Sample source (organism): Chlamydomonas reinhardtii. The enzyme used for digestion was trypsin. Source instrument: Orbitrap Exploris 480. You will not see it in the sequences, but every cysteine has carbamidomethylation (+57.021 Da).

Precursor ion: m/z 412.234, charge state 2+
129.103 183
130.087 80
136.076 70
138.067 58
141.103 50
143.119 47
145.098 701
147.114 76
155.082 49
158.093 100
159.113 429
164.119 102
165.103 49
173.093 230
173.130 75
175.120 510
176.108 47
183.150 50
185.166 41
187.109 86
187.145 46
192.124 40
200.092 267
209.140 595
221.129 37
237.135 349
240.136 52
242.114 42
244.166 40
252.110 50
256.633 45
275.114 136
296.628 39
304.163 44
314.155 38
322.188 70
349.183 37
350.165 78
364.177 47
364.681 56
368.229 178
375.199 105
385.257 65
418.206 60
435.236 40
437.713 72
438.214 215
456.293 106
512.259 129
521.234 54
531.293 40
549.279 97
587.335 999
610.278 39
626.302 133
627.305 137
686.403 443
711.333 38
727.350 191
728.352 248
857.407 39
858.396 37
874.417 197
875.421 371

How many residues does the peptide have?
The peptide is 7 residues long.

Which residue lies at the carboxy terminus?
Arginine, symbol R.

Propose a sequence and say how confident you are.
HVMAPLR (secure, 99%)

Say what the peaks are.
158.093 -> y1-NH3, 175.120 -> y1, 209.140 -> a2, 237.135 -> b2, 350.165 -> b3-H2O, 368.229 -> y3-NH3, 385.257 -> y3, 456.293 -> y4, 587.335 -> y5, 686.403 -> y6

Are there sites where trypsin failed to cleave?
No site was missed.

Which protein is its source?
Cytochrome P450 (CHLRE_17g731750v5, A0A2K3CR11), residues 147 to 153.